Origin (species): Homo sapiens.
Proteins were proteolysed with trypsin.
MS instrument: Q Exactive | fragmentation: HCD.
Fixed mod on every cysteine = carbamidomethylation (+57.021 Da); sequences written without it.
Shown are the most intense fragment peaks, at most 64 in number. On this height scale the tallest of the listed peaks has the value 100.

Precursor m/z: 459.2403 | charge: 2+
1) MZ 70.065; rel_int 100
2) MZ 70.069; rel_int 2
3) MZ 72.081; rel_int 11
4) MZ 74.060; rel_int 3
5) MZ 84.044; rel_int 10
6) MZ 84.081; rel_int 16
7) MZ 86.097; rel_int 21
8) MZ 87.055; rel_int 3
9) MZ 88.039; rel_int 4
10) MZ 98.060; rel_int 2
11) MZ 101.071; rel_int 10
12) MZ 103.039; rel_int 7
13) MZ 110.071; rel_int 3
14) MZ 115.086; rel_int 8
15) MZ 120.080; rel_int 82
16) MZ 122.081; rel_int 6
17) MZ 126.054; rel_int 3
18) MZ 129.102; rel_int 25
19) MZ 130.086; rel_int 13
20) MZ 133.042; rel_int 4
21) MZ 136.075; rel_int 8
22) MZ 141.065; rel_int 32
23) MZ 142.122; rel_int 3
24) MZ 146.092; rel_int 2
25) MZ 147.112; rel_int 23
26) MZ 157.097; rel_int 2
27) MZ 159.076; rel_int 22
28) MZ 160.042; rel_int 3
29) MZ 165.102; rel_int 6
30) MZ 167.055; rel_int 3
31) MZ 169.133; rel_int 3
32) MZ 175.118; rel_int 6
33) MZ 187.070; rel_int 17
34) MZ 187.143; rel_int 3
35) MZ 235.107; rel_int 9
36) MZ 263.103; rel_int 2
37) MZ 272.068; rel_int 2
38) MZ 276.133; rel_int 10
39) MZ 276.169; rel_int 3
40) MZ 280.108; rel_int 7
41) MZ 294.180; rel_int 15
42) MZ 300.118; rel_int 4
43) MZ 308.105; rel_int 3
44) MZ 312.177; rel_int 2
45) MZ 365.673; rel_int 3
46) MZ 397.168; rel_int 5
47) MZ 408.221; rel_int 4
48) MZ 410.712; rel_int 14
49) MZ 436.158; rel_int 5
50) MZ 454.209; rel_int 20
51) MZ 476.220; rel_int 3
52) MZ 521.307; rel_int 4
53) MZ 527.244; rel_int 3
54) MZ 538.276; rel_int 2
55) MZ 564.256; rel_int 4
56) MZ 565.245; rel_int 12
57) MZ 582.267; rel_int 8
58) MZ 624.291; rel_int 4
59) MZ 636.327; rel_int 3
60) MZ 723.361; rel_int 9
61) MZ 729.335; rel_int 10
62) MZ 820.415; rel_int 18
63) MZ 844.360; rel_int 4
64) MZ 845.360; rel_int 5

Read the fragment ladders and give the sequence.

The neutral mass of the precursor (m/z 459.2403, 2+) is 916.466 Da.

The y ions, taken from the C-terminus, build up from water plus a proton (19.018):
y1 147.112: +128.094 = K
y2 294.180: +147.068 = F
y3 408.221: +114.041 = N
y4 521.307: +113.086 = L/I
y5 636.327: +115.020 = D
y6 723.361: +87.034 = S
y7 820.415: +97.054 = P
Taking the last y ion from MH+ leaves 97.06 = P

With a proton (1.007) as the starting point, the b ladder from the N-terminus reads:
b? 397.168: +396.161 = a stretch that the mass alone does not identify
b? 624.291: +227.123 = a gap that fits A + R, or L/I + N, or Q + V (order open)
MH+ minus water minus the last b ion: 275.17 = a gap that fits F + K (order open)

With a calculated mass of 916.465 Da, PPSDLNFK is the matched peptide. The steps do not tell L from I, so the letters chosen there are not shown by the ladders.

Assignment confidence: almost certain, 99%
Annotation:
y1+	147.11
y2+	294.18
y3+	408.22
y4+	521.31
y5+	636.33
y6+	723.36
y7+	820.42
y7++	410.71
b4+	397.17
b6+	624.29
y1-H2O+	129.10
y1-NH3+	130.09
y2-H2O+	276.17
internal PSD	300.12
internal PSDLN	527.24
P immonium	70.07
K-NH3 immonium	84.08
L/I immonium	86.10
N immonium	87.06
D immonium	88.04
F immonium	120.08